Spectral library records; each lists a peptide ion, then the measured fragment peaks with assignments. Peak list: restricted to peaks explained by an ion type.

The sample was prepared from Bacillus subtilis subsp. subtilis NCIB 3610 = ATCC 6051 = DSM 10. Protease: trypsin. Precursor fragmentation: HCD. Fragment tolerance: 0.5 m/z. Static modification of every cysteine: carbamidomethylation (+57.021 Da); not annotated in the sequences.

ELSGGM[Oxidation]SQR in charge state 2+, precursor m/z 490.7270
* 215.2; 100 = a2+
* 738.2; 76 = y7+
* 651.2; 51 = y6+
* 369.7; 45 = y7++
* 390.1; 34 = y3+
* 594.2; 30 = y5+
* 739.2; 24 = y7+ 13C
* 243.1; 21 = b2+
* 225.2; 18 = b2-H2O+
* 537.1; 18 = y4+
* 312.2; 15 = b3-H2O+
* 426.1; 13 = b5-H2O+ or y8++
* 326.3; 11 = y6++
* 303.1; 10 = y2+
* 652.3; 10 = y6+ 13C
* 372.1; 8 = y3-H2O+
* 391.1; 5 = y3+ 13C
* 595.3; 5 = y5+ 13C
* 721.3; 4 = y7-NH3+
* 720.2; 4 = y7-H2O+
* 538.2; 3 = y4+ 13C
* 387.1; 3 = b4+
Probability correct: 99%

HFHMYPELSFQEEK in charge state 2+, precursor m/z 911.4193
* 285.1; 100 = b2+
* 404.1; 71 = b3-H2O+
* 257.1; 69 = a2+
* 1106.5; 38 = y9+
* 387.2; 27 = y3-H2O+
* 276.2; 22 = y2+
* 767.2; 20 = y6+
* 553.2; 20 = b4+
* 422.2; 18 = b3+
* 516.1; 18 = y4-NH3+
* 471.9; 14 = b7++
* 533.2; 12 = y4+
* 680.3; 11 = y5+
* 880.3; 11 = y7+
* 688.2; 10 = a5+
* 768.2; 10 = y6+ 13C
* 554.2; 9 = b4+ 13C
* 267.1; 9 = b2-H2O+
* 423.2; 7 = b3+ 13C
* 525.1; 7 = a4+
* 942.4; 6 = b7+
* 517.3; 6 = y4-NH3+ 13C
* 1088.5; 4 = y9-H2O+
* 1027.4; 4 = a8+
Probability correct: 99%